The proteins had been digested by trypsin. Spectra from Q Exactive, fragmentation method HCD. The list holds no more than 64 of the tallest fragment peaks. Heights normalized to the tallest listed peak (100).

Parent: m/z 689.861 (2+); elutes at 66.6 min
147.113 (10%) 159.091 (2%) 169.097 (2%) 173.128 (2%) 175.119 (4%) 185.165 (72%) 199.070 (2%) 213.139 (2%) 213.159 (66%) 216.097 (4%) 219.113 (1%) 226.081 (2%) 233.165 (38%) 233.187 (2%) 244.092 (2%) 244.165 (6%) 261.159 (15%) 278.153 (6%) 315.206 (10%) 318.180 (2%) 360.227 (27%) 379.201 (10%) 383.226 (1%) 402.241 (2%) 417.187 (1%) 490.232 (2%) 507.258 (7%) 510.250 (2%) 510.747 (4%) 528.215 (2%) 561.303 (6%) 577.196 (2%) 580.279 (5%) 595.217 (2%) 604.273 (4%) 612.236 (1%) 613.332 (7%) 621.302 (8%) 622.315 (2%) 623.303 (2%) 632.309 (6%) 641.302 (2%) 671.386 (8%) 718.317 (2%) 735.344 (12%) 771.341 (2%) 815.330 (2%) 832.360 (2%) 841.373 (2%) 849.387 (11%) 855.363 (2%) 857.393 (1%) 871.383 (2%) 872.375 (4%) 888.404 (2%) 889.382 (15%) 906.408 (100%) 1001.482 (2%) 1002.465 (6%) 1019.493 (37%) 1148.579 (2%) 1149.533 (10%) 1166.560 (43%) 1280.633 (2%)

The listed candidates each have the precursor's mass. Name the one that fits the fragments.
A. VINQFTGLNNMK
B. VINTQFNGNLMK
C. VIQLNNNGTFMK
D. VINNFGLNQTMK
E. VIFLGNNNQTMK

VIFLGNNNQTMK, candidate E. Match counts for b and y ions: 4 for A, 4 for B, 4 for C, 7 for D and 13 for E.

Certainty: confident
Peak annotations: y1 (147.113); a2 (185.165); b2 (213.159); internal IF-CO (233.165); internal IF (261.159); y2 (278.153); internal FLG (318.180); b3 (360.227); y3 (379.201); y4-NH3 (490.232); y4 (507.258); y9(2+) (510.250); y5-NH3 (604.273); y5 (621.302); y6-NH3 (718.317); y6 (735.344); y7-NH3 (832.360); y7 (849.387); y8-H2O (888.404); y8-NH3 (889.382); y8 (906.408); y9-H2O (1001.482); y9-NH3 (1002.465); y9 (1019.493); y10-NH3 (1149.533); y10 (1166.560)